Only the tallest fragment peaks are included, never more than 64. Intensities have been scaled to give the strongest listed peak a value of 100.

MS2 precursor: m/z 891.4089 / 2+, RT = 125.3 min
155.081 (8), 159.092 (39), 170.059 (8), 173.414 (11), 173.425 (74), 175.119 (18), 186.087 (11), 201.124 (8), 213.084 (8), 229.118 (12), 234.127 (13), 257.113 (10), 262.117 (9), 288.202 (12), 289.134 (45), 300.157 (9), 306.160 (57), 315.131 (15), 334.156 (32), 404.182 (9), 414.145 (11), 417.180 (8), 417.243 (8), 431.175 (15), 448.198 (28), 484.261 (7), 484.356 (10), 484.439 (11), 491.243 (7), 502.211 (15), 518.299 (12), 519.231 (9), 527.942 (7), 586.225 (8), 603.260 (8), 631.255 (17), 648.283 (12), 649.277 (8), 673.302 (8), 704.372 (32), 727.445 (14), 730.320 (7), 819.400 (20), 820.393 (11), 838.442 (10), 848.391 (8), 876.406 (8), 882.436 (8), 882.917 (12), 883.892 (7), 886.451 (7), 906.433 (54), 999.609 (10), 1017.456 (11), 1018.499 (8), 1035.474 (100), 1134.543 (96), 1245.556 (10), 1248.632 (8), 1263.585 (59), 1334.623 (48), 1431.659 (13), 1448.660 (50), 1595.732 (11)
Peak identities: 175.119: y1; 288.202: y2; 417.243: y3; 518.299: y4; 704.372: y5; 819.400: y6; 906.433: y7; 1035.474: y8; 1134.543: y9; 1263.585: y10; 1334.623: y11; 1448.660: y12; 1595.732: y13; 334.156: b2; 448.198: b3; 519.231: b4; 648.283: b5; 1017.456: y8-H2O; 431.175: b3-NH3; 502.211: b4-NH3; 631.255: b5-NH3; 730.320: b6-NH3; 306.160: a2; 491.243: a4; 186.087: int. NA; 201.124: int. EV-CO; 229.118: int. EV; 262.117: int. FN; 300.157: int. AEV; 315.131: int. NAE; 417.180: int. WTE; 159.092: immonium W
Shortlist:
1) WFNAEVESDWTELR: 99%
Chemical formula: C81H112N20O26
Precursor error: -1.4 ppm
Bonds covered: 13 of 13
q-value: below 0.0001
Observed mass: 1780.803 Da

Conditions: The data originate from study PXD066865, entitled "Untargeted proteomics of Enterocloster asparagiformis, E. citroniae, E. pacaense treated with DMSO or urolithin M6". Sample conditions: material: cell lysate; treatment: vehicle (DMSO); time: 4 h. Proteolysis was carried out with trypsin. These spectra were measured on Orbitrap Fusion.